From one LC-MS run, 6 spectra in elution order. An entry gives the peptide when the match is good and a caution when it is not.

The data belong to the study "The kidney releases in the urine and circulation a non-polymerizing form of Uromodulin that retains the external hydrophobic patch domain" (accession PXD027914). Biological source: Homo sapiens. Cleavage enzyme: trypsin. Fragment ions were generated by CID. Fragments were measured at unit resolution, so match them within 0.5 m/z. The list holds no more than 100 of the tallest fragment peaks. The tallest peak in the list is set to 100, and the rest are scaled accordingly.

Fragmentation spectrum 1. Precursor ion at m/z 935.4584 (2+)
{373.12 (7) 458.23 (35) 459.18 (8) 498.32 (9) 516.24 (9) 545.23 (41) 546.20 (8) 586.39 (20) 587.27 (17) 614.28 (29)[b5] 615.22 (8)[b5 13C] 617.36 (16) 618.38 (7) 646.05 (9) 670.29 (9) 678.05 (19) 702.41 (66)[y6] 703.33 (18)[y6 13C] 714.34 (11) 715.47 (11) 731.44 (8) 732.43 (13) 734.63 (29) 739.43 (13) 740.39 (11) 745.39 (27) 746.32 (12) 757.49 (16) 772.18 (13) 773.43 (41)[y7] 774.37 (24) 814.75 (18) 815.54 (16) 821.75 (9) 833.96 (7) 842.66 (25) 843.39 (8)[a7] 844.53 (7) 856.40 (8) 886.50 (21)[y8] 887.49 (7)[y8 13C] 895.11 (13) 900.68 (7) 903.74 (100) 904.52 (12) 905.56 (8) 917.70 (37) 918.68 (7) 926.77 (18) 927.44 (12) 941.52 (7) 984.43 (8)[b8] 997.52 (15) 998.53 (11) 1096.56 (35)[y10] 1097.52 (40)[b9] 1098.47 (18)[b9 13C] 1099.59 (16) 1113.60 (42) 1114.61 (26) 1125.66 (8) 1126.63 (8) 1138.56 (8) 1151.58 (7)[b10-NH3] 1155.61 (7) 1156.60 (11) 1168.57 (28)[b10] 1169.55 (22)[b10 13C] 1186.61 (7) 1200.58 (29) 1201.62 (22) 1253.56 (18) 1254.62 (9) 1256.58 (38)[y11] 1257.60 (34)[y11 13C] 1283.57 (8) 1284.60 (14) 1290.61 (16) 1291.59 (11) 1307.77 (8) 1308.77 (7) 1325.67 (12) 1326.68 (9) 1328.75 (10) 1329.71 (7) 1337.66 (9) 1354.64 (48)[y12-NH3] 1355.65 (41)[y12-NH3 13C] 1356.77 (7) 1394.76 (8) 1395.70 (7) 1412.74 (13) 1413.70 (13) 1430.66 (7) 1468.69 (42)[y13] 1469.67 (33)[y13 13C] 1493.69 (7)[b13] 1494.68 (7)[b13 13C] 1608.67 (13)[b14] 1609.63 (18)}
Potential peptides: {"KLC(cam)PDC(cam)PLLAPLN(deam)DSR": "90%"}
Share of listed intensity explained: 35%

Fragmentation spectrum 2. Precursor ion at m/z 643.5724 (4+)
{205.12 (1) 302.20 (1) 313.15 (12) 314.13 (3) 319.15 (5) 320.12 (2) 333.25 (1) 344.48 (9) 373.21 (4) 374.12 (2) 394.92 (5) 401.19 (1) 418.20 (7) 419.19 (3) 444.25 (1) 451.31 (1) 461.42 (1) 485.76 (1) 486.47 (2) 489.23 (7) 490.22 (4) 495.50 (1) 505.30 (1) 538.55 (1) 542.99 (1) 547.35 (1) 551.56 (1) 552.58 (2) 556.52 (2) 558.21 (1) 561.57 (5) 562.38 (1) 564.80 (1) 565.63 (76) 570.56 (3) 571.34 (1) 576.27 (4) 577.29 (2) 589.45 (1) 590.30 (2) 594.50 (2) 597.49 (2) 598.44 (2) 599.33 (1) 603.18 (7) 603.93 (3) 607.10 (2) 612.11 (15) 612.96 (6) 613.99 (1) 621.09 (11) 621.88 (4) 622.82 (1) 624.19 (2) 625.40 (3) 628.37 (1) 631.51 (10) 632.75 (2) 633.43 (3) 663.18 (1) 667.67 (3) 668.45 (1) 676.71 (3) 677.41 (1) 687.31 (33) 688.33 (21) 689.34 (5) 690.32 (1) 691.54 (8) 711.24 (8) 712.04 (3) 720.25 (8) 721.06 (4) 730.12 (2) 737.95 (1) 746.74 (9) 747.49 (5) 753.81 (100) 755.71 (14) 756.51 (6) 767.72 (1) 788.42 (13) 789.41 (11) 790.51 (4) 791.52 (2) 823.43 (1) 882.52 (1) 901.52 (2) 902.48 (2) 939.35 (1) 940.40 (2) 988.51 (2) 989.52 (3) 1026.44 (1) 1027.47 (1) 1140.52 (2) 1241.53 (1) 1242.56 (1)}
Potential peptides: unknown

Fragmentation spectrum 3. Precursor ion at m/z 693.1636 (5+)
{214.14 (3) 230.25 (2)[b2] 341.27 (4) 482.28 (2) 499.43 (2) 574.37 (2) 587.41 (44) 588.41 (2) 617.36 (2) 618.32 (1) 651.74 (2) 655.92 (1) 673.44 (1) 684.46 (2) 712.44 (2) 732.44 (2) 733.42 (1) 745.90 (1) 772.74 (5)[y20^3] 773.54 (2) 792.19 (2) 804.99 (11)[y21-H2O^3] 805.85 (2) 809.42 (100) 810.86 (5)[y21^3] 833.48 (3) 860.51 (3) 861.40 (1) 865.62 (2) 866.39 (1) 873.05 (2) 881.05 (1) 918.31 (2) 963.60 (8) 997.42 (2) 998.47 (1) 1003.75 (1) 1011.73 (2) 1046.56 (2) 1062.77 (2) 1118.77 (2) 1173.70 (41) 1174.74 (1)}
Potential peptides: {"TKPREEQYNSTYRVVSVLTVLHQDWLN(deam)GK": "50%", "TKPREEQYN(deam)STYRVVSVLTVLHQDWLNGK": "20%", "TKPREEQ(deam)YNSTYRVVSVLTVLHQDWLNGK": "10%"}

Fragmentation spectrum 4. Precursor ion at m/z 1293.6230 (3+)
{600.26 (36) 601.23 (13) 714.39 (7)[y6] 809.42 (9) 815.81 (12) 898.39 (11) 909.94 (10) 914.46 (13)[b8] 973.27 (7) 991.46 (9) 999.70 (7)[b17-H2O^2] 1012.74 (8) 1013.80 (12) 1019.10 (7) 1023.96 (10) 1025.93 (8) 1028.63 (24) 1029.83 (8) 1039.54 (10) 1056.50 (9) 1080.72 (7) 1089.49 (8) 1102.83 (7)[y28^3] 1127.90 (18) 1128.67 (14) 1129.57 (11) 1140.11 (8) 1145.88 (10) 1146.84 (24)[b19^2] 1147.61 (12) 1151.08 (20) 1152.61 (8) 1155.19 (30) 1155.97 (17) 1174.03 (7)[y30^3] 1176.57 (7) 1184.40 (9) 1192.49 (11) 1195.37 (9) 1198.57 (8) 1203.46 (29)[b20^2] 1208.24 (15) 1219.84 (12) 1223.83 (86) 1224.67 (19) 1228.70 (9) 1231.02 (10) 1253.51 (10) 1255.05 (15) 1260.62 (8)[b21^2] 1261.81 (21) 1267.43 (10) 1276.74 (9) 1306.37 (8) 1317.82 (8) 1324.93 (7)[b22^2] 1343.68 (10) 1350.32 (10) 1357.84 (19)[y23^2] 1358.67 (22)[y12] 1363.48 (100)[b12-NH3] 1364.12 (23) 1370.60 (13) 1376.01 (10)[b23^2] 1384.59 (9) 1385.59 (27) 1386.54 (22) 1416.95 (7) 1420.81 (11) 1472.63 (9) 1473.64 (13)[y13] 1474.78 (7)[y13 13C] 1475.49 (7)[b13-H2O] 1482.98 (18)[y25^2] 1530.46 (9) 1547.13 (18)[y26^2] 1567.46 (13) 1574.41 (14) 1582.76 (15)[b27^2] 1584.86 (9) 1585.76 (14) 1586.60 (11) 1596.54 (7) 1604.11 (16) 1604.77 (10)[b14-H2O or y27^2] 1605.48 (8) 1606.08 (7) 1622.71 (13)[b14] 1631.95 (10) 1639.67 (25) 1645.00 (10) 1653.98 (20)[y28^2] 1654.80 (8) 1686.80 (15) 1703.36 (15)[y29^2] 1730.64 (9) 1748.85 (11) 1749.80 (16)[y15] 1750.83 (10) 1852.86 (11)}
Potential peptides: {"DNENVVNEYSSELEKHQLYIDETVNSNIPTN(deam)LR as its M+1 isotope": "85%"}
Share of listed intensity explained: 29%

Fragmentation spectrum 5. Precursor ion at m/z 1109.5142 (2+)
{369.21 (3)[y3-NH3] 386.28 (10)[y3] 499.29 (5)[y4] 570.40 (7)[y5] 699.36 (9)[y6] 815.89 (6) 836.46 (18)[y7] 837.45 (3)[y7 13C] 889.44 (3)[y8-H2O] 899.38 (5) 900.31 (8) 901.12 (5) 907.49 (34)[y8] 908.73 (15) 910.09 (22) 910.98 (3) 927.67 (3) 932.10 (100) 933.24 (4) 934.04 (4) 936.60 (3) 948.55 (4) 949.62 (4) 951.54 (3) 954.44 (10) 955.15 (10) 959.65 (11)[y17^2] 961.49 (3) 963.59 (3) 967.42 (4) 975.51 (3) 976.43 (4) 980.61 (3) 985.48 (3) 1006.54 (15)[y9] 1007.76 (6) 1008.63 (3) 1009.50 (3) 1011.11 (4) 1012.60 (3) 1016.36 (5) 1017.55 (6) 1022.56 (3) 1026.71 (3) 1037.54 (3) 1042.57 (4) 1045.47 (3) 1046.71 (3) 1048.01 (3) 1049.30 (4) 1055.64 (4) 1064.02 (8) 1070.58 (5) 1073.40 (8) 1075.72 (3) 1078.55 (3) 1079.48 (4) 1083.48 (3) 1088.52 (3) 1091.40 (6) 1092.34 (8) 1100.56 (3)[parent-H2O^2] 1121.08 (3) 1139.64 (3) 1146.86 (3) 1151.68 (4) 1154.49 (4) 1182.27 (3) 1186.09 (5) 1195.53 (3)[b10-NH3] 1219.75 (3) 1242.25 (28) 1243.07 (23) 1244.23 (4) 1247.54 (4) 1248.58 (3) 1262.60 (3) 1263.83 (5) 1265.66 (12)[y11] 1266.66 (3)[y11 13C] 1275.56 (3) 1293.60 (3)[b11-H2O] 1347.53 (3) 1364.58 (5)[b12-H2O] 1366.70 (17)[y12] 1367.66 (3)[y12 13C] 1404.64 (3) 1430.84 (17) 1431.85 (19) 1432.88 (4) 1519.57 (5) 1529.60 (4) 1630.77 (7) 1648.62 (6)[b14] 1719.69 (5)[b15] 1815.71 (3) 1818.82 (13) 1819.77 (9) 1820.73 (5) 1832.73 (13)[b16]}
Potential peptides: {"WNTGETYTC(cam)VVAHEALPNR": "99%"}
Share of listed intensity explained: 26%

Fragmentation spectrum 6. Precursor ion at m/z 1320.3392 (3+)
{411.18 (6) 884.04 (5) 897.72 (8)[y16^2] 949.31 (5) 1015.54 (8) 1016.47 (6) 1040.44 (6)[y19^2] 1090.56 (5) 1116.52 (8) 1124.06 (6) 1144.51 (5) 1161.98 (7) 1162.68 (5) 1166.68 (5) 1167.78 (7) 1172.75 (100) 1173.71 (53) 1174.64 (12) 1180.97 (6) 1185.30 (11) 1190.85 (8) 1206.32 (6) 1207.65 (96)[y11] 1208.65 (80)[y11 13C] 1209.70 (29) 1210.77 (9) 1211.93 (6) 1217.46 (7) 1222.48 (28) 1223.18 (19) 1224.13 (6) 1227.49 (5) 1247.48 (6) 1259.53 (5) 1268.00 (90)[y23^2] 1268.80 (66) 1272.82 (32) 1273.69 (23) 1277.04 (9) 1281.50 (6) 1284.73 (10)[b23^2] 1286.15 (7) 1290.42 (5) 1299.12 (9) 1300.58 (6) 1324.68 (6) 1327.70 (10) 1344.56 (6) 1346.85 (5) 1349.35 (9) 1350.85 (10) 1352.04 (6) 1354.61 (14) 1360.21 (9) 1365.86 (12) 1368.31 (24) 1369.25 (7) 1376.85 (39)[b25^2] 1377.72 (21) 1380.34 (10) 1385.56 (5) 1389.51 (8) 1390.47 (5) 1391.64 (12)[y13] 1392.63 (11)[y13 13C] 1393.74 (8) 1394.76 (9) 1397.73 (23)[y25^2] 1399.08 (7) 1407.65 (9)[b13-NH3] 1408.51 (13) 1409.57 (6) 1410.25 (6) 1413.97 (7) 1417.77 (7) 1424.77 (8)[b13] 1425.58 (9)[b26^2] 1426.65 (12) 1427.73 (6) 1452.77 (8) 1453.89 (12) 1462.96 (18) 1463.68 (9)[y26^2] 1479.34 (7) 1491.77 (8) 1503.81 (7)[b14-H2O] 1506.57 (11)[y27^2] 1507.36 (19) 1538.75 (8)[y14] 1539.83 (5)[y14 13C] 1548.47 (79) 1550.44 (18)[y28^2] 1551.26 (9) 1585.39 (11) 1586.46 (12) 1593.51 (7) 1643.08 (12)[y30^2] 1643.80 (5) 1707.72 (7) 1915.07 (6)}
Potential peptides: {"GLTFQQNASSMC(cam)VPDQ(deam)DTAIRVFAIPPSFASIFLTK": "45%", "GLTFQQN(deam)ASSMC(cam)VPDQDTAIRVFAIPPSFASIFLTK": "10%"}